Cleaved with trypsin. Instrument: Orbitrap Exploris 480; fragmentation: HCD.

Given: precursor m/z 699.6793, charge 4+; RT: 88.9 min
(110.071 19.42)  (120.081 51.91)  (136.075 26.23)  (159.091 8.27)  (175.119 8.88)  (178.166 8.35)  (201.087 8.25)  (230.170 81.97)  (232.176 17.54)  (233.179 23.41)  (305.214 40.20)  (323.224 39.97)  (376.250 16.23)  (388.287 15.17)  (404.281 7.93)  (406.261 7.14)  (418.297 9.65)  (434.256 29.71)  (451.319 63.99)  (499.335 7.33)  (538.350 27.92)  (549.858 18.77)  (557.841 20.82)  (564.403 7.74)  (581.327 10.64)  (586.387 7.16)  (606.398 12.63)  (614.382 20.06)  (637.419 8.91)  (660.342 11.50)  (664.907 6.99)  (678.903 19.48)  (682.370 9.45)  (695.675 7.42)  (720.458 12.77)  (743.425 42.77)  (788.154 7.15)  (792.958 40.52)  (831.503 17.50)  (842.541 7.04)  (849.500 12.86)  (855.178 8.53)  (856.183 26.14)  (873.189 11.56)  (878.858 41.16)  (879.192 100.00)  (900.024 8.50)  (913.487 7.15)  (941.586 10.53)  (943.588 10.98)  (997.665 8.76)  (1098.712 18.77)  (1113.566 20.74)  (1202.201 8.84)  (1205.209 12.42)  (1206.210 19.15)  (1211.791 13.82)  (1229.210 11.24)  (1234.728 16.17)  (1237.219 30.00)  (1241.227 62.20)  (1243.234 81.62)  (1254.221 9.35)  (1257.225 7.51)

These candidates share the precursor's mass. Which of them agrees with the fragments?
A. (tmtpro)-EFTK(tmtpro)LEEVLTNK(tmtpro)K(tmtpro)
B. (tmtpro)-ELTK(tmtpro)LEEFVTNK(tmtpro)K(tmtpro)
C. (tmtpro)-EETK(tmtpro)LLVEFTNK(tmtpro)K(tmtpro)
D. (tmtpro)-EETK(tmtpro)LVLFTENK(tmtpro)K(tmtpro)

A

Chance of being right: 99%
Annotated peaks: 451.32 (y1), 120.08 (imm(F)), 743.43 (b7^2+), 792.96 (b8^2+), 305.21 (cleaved tag), 434.26 (b1), 557.84 (b4^2+), 614.38 (b5^2+), 678.90 (b6^2+), 549.86 (y4^2+), 1098.71 (y4), 1211.79 (y5), 849.50 (b9^2+), 720.46 (y7^2+), 606.40 (y5^2+), 581.33 (b2), 682.37 (b3), 997.67 (y3), 900.02 (b10^2+), 499.34 (y3^2+), 788.15 (y12^3+), 406.26 (a1)